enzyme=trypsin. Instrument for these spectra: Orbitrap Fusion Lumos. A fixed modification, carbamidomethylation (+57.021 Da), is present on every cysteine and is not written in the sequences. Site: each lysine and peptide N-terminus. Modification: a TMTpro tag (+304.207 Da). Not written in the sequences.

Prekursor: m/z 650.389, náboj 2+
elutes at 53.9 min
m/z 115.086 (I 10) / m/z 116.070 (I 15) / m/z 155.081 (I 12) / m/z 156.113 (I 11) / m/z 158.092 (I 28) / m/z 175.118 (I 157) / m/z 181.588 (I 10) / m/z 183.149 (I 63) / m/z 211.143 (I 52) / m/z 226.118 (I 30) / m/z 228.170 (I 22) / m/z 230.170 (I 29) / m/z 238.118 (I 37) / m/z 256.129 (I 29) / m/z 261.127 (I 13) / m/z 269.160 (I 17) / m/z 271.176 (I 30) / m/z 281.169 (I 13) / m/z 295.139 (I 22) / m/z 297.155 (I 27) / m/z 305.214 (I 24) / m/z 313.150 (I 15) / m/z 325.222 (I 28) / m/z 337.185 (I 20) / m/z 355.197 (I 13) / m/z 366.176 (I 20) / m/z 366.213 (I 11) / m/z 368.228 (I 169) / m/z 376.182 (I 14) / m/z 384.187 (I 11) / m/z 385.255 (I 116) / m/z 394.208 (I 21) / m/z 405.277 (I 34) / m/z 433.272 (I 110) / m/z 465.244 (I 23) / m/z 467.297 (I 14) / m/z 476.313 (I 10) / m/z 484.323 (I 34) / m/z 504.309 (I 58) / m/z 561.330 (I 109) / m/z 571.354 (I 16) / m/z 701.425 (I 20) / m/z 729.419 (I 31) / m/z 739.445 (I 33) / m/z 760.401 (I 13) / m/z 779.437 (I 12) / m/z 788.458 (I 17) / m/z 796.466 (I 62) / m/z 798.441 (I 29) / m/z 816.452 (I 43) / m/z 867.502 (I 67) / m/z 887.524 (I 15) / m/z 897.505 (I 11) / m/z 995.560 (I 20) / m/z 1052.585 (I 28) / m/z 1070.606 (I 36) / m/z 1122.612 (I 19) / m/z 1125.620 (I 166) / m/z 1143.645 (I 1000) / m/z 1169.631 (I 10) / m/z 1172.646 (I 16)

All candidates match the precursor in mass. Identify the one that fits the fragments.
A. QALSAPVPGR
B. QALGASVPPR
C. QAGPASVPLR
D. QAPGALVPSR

(C)
b and y ions matched in the spectrum: 5 for A, 5 for B, 12 for C and 7 for D.

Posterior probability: 99%
Annotation:
  175.12 y1 +R
  385.26 y3 +PL
  484.32 y4 +V
  571.35 y5 +S
  739.45 y7 +PA
  796.47 y8 +G
  867.50 y9 +A
  433.27 b1 +Q
  504.31 b2 +A
  561.33 b3 +G
  729.42 b5 +PA
  816.45 b6 +S
  158.09 y1-NH3
  271.18 y2-NH3
  368.23 y3-NH3
  467.30 y4-NH3
  779.44 y8-NH3
  798.44 b6-H2O
  897.51 b7-H2O
  405.28 a1
  476.31 a2
  701.43 a5
  788.46 a6
  226.12 int(AGP)
  238.12 int(PAS-H2O)
  256.13 int(PAS)
  297.16 int(AGPA)
  313.15 int(GPAS)
  355.20 int(PASV)
  305.21 cleaved tag